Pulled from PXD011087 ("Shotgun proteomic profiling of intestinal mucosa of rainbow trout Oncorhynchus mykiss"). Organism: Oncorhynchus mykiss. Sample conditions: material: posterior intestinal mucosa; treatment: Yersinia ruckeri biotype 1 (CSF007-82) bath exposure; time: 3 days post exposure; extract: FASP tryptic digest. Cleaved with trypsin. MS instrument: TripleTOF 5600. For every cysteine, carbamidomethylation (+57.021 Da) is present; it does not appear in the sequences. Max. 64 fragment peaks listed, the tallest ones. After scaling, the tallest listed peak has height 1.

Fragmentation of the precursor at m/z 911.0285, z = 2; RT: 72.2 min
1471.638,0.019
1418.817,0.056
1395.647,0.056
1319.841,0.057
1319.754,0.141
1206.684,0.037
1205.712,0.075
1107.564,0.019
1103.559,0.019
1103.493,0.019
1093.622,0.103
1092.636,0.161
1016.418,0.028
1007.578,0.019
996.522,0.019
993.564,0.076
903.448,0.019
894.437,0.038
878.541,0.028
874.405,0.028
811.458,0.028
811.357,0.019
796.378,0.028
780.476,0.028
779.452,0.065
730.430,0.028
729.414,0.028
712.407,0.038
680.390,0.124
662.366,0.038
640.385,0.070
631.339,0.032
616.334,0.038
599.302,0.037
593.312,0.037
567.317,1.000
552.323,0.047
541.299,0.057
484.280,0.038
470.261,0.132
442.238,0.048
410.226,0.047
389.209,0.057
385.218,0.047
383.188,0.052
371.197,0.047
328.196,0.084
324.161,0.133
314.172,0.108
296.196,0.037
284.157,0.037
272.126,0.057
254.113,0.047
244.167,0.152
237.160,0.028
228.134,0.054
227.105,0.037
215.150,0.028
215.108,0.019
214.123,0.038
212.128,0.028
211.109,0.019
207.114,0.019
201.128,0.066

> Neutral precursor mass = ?
Taking the proton mass 1.00728 off the m/z and then multiplying by 2 gives 1820.042 Da.

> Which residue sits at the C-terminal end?
The residue is lysine (K).

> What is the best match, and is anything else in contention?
{"ISTTVNIVDVVLPPEPK": "99%"}

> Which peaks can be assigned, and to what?
228.13 int NI | 244.17 y2 | 284.16 b3-H2O | 314.17 int VDV | 470.26 y4 | 484.28 b5-H2O | 567.32 y5 | 599.30 b6-NH3 | 616.33 b6 | 680.39 y6 | 729.41 b7 | 779.45 y7 | 811.46 b8-NH3 | 878.54 y8 | 993.56 y9 | 1092.64 y10 | 1205.71 y11 | 1319.75 y12 | 1418.82 y13

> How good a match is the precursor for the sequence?
The deviation from the calculated m/z of 911.0220 is +7.1 ppm.

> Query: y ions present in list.
y2, y4, y5, y6, y7, y8, y9, y10, y11, y12 and y13.

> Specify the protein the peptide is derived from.
B30.2/SPRY domain-containing protein (LOC118947092, A0A8K9UYC6), residues 2237 to 2253; it is shared, with other genes numbering 48.

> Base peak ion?
m/z 567.317 is due to y5, that is, the last 5 residues (PPEPK), charge 1+.